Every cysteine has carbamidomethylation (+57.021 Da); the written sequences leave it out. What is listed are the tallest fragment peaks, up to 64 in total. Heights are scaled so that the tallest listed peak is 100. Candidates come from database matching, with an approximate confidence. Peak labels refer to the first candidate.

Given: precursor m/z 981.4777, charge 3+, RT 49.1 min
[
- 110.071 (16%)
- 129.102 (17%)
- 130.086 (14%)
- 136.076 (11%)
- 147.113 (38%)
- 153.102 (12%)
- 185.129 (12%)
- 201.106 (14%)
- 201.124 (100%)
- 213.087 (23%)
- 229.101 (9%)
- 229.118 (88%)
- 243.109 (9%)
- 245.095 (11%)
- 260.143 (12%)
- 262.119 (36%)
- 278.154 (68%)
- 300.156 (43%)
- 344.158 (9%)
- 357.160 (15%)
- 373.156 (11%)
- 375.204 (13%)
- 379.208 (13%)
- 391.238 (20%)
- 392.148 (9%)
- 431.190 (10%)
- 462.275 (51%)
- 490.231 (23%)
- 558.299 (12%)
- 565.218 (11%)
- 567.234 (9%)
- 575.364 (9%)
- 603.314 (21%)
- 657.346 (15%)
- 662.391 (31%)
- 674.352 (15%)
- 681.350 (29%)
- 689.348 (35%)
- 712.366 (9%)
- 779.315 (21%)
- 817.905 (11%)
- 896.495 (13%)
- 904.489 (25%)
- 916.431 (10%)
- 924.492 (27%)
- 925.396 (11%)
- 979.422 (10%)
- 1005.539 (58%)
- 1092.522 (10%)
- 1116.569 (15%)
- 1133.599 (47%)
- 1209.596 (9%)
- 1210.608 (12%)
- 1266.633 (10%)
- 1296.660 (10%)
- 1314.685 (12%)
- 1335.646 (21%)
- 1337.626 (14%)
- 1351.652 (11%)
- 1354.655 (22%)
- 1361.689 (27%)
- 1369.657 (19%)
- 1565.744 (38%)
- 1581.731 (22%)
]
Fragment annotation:
110.071 H immonium
129.102 y1-18
130.086 y1-17
147.113 y1
185.129 internal-LA
201.106 internal-PM-28
201.124 a2
213.087 internal-PD
229.101 internal-PM
229.118 b2
243.109 internal-NQ
245.095 internal-PM[Oxidation]
260.143 y2-18
262.119 internal-AW[Trp->Kynurenin]
278.154 y2
300.156 b3
344.158 internal-QTN
357.160 internal-PMQ
375.204 internal-LAW[Trp->Kynurenin]
379.208 internal-ALHG
391.238 y3
431.190 internal-TNQS
462.275 y4
490.231 b4
558.299 y10-18^2+
575.364 y5
603.314 b5
662.391 y6
674.352 b6
681.350 y12^2+
896.495 a8
904.489 y8
924.492 b8
1005.539 y9
1116.569 y10-17
1133.599 y10
1351.652 b13-18
1361.689 y12
1369.657 b13
1581.731 b15
Suggested sequence: DLAW[Trp->Kynurenin]IALHGPM[Oxidation]GSPDPMQTNQSIAIMK
Posterior probability: 80%
Measured neutral mass: 2941.411 Da

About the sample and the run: Biological source: Prevotella intermedia ATCC 25611 = DSM 20706. Experimental condition: strain: ATCC 25611. The proteins were cleaved with trypsin. Mass spectrometer used: Orbitrap Fusion Lumos.